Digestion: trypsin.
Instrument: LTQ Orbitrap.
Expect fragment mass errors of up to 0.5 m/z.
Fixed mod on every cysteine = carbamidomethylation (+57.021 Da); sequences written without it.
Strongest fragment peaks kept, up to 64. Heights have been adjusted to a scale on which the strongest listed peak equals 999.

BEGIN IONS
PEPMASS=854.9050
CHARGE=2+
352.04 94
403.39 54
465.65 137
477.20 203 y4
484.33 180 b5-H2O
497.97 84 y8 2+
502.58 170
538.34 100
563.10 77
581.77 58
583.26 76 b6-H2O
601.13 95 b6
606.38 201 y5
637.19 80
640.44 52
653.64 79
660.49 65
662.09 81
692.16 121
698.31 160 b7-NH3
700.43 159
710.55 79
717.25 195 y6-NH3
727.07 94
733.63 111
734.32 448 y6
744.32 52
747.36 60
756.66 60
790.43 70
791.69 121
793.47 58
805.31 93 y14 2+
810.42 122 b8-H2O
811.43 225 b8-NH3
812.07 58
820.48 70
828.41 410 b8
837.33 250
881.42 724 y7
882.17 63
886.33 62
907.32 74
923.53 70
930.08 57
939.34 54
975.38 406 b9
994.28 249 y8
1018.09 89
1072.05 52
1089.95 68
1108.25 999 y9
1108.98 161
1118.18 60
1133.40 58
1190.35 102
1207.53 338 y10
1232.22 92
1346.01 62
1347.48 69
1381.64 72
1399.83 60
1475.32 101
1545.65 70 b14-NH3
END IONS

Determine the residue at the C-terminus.
K, that is, lysine.

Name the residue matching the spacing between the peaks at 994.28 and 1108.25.
The residue mass of asparagine (N) is 114.04, which matches the gap of 113.97.

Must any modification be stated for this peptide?
No, none.

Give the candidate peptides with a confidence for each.
1) VTDGEVNLFQENESK - confident, 99%